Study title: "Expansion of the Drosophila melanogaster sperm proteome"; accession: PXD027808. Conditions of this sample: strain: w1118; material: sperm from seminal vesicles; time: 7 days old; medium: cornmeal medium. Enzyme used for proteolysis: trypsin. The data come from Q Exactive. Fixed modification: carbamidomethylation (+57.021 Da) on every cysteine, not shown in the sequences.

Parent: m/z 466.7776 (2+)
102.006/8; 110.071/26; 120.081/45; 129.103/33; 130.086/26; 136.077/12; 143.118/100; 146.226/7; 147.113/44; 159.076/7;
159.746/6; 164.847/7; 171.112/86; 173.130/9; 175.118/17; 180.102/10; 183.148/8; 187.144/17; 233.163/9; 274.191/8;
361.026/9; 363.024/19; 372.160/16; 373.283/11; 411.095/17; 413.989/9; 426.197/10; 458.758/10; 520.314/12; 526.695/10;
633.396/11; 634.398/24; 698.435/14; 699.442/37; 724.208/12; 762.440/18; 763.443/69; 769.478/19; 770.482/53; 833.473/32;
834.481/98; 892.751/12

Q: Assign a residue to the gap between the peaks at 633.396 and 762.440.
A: The spacing comes out at 129.044. That corresponds to glutamate (E), residue mass 129.043.

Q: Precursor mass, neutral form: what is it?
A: A neutral mass of 931.541 Da follows from (m/z − 1.00728) × 2.

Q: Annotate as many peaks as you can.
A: 129.103 -> y1-H2O, 130.086 -> y1-NH3, 143.118 -> a2, 147.113 -> y1, 171.112 -> b2, 373.283 -> y3, 520.314 -> y4, 633.396 -> y5, 762.440 -> y6, 769.478 -> y7-CH4SO, 833.473 -> y7

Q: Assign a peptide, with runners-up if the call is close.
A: {"VAELM[Oxidation]ILK": "confident, 99%"}